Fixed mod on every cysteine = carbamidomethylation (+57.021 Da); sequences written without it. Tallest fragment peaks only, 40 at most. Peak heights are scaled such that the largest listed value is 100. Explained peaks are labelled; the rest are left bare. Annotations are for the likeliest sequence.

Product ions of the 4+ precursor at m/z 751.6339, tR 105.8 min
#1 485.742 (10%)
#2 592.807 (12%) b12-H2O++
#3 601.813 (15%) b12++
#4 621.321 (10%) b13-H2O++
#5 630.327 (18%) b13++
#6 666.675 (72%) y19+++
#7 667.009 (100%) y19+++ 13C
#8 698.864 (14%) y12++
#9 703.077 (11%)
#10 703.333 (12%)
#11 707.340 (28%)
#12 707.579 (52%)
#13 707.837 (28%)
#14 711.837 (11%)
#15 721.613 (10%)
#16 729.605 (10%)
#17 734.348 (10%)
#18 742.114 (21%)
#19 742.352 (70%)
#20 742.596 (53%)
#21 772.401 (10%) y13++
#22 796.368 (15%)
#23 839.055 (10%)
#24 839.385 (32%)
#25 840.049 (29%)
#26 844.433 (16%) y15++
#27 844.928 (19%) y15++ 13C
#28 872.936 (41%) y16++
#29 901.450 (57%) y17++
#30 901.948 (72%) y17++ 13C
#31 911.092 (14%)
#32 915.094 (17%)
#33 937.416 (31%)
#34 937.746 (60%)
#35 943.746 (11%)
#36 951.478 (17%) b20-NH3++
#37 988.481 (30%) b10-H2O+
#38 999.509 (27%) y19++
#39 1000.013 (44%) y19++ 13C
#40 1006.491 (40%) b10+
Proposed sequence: ELSFGRGSTAPVGGGSFPTITPREPWDGK
Estimated confidence: 60%
Competing matches: none found
Precursor neutral mass: 3002.506 Da

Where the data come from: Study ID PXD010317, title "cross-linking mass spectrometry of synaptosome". Organism of origin: Mus musculus. Sample details: run type: fraction series; strain: C57BL/6; material: cerebellum; extract: synaptosome fraction; treatment: DSSO cross-linking; fraction: SCX fraction 17. Cleavage enzyme: trypsin. MS2 spectra: CID, acquired on LTQ Orbitrap Elite.